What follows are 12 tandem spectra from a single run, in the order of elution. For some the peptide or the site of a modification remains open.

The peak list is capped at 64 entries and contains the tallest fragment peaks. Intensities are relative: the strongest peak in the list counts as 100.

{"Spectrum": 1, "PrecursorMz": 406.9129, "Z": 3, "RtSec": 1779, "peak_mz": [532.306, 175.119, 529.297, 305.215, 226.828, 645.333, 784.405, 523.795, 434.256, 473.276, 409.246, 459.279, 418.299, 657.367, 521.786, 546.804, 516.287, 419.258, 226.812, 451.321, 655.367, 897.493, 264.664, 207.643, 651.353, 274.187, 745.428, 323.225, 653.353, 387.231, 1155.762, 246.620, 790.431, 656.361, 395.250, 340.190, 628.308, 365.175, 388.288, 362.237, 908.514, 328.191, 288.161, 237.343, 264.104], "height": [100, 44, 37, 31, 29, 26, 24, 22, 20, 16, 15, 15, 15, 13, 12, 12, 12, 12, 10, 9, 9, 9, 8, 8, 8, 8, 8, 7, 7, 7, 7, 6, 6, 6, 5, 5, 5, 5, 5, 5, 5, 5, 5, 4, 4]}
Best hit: [+304.2071]-LRENQVR
Estimated probability: 0.95
Peak labels: [(175.119, "y1"), (274.187, "y2"), (516.287, "y4"), (645.333, "y5"), (418.299, "b1"), (409.246, "b4(2+)"), (473.276, "b5(2+)"), (628.308, "y5-NH3"), (784.405, "y6-NH3"), (305.215, "cleaved tag")]

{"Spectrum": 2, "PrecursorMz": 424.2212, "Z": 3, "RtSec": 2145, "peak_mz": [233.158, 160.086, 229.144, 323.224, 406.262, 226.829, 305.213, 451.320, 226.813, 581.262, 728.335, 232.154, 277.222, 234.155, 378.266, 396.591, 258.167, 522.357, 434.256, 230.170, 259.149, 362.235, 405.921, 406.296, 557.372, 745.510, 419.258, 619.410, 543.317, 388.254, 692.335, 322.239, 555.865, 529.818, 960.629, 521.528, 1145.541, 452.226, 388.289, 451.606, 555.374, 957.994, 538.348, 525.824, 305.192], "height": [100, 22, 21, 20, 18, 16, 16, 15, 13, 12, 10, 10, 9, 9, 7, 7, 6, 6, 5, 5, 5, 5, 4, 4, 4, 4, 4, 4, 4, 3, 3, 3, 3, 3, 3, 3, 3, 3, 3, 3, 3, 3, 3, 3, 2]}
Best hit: [+304.2071]-THFENYR
Estimated probability: 0.65
Peak labels: [(452.226, "y3"), (581.262, "y4"), (728.335, "y5"), (406.262, "b1"), (543.317, "b2"), (378.266, "a1"), (305.213, "cleaved tag")]

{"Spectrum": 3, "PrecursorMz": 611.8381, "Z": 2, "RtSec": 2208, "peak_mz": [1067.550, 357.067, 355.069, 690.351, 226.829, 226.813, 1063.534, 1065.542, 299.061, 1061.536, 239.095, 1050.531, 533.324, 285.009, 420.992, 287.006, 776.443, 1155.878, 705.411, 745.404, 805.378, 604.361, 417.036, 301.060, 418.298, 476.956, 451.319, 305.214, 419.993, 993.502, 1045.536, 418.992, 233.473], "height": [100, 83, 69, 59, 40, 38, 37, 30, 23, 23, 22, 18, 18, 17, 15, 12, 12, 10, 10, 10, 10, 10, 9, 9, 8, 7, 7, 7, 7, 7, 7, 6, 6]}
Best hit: [+304.2071]-LDATASQGR
Estimated probability: 0.85
Peak labels: [(690.351, "y7"), (805.378, "y8"), (418.298, "b1"), (533.324, "b2"), (604.361, "b3"), (705.411, "b4"), (776.443, "b5"), (305.214, "cleaved tag")]

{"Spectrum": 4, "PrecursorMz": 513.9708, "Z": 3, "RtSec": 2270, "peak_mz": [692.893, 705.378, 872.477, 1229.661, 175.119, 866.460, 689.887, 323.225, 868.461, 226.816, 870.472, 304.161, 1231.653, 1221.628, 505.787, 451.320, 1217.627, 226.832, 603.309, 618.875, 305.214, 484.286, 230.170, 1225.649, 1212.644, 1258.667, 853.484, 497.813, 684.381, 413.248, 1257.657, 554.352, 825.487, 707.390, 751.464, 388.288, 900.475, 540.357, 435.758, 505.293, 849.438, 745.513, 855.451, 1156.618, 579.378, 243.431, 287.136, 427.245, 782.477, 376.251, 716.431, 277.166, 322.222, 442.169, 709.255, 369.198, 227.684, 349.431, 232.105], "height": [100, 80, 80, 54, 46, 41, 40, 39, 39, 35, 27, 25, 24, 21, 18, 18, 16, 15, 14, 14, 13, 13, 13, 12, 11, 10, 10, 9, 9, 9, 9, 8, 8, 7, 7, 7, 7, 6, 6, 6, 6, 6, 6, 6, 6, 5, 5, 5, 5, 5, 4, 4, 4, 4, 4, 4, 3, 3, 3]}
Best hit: [+304.2071]-AK[+304.2071]EGLEER
Estimated probability: 0.90
Peak labels: [(175.119, "y1"), (304.161, "y2"), (603.309, "y5"), (376.251, "b1"), (497.813, "b4(2+)"), (554.352, "b5(2+)"), (618.875, "b6(2+)"), (287.136, "y2-NH3"), (305.214, "cleaved tag")]

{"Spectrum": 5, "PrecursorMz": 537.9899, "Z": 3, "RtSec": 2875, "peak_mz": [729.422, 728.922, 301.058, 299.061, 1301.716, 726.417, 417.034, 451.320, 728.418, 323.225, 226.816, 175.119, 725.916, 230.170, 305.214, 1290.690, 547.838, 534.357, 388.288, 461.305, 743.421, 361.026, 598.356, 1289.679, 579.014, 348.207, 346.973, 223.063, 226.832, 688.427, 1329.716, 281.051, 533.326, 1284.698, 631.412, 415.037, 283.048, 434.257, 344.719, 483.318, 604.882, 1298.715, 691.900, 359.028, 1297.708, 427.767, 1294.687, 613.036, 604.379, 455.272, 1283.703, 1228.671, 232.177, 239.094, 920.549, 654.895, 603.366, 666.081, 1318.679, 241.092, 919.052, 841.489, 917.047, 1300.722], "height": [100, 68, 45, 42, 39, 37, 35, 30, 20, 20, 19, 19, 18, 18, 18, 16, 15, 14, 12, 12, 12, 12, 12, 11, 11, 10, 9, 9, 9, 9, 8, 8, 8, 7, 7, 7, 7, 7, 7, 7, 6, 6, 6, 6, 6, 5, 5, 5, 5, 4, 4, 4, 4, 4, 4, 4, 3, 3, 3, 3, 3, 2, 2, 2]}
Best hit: [+304.2071]-EVK[+304.2071]ELTER
Estimated probability: 0.90
Peak labels: [(175.119, "y1"), (434.257, "b1"), (533.326, "b2"), (483.318, "b3(2+)"), (547.838, "b4(2+)"), (604.379, "b5(2+)"), (305.214, "cleaved tag"), (604.882, "b5(2+) iso1")]

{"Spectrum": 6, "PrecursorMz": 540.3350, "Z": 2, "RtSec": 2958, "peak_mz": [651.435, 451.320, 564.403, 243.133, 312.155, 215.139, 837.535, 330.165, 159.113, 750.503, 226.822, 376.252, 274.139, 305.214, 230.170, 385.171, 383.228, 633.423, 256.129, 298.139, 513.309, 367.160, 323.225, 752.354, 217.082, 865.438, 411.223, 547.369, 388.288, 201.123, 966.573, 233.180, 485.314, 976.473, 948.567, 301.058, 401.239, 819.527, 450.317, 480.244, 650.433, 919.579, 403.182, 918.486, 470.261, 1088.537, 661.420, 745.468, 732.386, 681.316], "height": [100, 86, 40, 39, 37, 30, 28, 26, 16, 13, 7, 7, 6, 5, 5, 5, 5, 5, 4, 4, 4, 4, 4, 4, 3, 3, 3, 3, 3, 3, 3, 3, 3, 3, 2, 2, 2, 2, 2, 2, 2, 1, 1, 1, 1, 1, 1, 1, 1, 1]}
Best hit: [+42.0106]-SISVSIK[+304.2071]
Estimated probability: 0.35
Peak labels: [(451.320, "y1"), (564.403, "y2"), (651.435, "y3"), (750.503, "y4"), (837.535, "y5"), (243.133, "b2"), (330.165, "b3"), (633.423, "y3-H2O"), (819.527, "y5-H2O"), (312.155, "b3-H2O"), (411.223, "b4-H2O"), (215.139, "a2"), (201.123, "int(IS)"), (256.129, "int(SVS-H2O)"), (274.139, "int(SVS)"), (305.214, "cleaved tag")]

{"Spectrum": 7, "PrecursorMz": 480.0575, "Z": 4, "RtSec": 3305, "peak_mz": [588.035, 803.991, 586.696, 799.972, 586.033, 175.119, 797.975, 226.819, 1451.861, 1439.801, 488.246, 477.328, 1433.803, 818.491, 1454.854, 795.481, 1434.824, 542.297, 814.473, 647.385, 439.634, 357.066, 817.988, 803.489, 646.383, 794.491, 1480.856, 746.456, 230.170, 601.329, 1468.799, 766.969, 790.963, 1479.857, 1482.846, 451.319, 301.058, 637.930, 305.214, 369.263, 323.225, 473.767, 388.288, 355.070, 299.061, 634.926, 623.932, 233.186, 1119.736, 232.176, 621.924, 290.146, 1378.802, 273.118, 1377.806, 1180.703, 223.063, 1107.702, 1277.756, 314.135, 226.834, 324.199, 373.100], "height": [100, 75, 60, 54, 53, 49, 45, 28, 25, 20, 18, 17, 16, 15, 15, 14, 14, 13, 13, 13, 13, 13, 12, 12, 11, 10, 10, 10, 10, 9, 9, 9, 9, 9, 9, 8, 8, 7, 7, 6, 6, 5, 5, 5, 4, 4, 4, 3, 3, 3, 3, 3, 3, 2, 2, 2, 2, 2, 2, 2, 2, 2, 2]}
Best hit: [+304.2071]-K[+304.2071]FK[+304.2071]LPTDR
Estimated probability: 0.70
Peak labels: [(175.119, "y1"), (290.146, "y2"), (488.246, "y4"), (601.329, "y5"), (1180.703, "y7"), (369.263, "b1(2+)"), (439.634, "b3(3+)"), (477.328, "b4(3+)"), (273.118, "y2-NH3"), (305.214, "cleaved tag")]

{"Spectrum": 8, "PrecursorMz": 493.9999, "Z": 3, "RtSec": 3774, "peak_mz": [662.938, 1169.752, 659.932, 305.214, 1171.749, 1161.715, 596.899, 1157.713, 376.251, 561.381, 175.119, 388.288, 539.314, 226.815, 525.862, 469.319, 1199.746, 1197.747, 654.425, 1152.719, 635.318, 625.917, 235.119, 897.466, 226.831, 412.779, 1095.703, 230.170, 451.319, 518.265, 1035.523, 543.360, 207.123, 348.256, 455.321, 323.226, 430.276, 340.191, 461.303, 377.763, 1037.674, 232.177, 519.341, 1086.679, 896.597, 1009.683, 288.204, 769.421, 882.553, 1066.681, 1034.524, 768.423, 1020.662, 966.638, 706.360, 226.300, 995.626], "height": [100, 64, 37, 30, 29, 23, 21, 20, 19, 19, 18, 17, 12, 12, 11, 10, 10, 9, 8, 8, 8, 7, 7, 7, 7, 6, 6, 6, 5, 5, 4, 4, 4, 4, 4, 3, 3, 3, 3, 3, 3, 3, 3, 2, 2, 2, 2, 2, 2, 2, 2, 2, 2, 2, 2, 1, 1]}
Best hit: [+304.2071]-SK[+304.2071]ILAAIR
Estimated probability: 0.85
Peak labels: [(175.119, "y1"), (288.204, "y2"), (430.276, "y4"), (543.360, "y5"), (412.779, "b2(2+)"), (469.319, "b3(2+)"), (525.862, "b4(2+)"), (561.381, "b5(2+)"), (596.899, "b6(2+)"), (305.214, "cleaved tag")]

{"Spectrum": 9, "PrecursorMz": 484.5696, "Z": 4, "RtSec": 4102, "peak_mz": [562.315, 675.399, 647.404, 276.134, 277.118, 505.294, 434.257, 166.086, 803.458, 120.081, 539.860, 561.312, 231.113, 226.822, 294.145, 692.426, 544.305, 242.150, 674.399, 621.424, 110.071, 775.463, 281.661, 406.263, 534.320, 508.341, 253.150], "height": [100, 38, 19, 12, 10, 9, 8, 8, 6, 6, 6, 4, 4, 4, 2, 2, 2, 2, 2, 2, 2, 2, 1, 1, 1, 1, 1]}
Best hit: [+304.2071]-LDK[+304.2071]LHVLGK[+304.2071]
Estimated probability: 0.65
Peak labels: [(508.341, "y2"), (621.424, "y3"), (539.860, "b4(2+)"), (110.071, "immonium H")]

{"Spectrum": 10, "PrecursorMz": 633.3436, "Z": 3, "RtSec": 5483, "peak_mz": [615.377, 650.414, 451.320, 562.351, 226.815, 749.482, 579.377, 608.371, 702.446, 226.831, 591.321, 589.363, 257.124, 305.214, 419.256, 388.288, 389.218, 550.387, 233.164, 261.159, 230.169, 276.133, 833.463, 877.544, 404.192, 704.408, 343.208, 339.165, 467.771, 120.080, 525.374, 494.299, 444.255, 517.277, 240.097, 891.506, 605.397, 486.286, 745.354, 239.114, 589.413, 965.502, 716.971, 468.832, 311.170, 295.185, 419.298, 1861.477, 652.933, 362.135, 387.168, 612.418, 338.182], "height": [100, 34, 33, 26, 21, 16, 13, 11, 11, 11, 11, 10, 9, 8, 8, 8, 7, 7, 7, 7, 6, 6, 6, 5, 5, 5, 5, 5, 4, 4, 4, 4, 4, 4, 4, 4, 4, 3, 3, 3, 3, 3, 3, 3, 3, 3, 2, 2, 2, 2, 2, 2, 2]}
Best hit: [+304.2071]-NIGLMTMELFTPAR
Estimated probability: 0.90
Peak labels: [(343.208, "y3"), (444.255, "y4"), (591.321, "y5"), (704.408, "y6"), (419.256, "b1"), (589.363, "b3"), (702.446, "b4"), (120.080, "immonium F"), (305.214, "cleaved tag")]

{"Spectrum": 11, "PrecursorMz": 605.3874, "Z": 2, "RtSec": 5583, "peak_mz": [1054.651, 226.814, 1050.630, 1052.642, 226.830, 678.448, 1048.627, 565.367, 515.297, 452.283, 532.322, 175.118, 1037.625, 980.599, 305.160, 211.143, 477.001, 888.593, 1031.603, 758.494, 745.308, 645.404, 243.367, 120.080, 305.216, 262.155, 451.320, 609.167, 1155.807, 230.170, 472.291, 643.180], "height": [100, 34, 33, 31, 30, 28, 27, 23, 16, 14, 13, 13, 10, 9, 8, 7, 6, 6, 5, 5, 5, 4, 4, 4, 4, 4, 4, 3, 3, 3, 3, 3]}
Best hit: [+304.2071]-FLLPLFR
Estimated probability: 0.80
Peak labels: [(175.118, "y1"), (532.322, "y4"), (645.404, "y5"), (758.494, "y6"), (452.283, "b1"), (565.367, "b2"), (678.448, "b3"), (888.593, "b5"), (305.160, "y2-NH3"), (515.297, "y4-NH3"), (120.080, "immonium F"), (305.216, "cleaved tag")]

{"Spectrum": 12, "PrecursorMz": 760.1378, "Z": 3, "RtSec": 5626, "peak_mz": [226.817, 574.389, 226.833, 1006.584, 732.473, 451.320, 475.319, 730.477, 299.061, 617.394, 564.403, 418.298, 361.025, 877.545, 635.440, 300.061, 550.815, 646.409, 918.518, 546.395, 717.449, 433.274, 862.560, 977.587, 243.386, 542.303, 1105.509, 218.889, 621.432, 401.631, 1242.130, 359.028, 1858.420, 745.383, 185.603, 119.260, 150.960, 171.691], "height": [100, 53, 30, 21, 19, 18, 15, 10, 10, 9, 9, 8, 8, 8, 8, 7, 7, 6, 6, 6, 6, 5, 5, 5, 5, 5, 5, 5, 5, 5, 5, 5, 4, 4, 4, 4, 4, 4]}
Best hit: [+304.2071]-QLALFEPTLVVQALK[+304.2071]
Estimated probability: 0.98
Peak labels: [(451.320, "y1"), (564.403, "y2"), (635.440, "y3"), (862.560, "y5"), (433.274, "b1"), (617.394, "b3"), (730.477, "b4"), (877.545, "b5"), (1006.584, "b6"), (546.395, "y2-H2O")]

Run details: The sample was digested using trypsin. Data were collected on Orbitrap Fusion Lumos.